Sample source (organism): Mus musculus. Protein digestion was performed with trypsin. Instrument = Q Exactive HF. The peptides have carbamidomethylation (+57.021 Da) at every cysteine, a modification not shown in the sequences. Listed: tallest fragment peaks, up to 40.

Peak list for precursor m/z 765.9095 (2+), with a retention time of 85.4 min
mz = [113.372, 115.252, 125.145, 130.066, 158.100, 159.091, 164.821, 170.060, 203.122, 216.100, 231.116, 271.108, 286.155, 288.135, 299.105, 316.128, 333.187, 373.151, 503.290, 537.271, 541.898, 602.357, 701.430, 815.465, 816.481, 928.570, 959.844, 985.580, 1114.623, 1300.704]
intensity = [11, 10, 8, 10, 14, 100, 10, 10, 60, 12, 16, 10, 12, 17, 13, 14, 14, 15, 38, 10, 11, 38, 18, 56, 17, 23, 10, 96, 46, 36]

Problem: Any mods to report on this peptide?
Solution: Yes. On the peptide: acetylation on K10.

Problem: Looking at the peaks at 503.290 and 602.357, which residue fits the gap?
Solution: The observed gap, 99.067, agrees with the residue mass of valine (V), 99.068.

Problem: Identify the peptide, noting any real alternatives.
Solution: MVWEGLNVVK(ac)TGR [0.99]

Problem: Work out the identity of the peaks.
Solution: 159.09 W immonium, 203.12 a2, 231.12 b2, 286.16 VW internal, 288.14 WE-CO internal, 316.13 WE internal, 333.19 y3, 373.15 WEG internal, 503.29 y4, 602.36 y5, 701.43 y6, 815.47 y7, 928.57 y8, 985.58 y9, 1114.62 y10, 1300.70 y11

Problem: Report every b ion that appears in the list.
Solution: b2.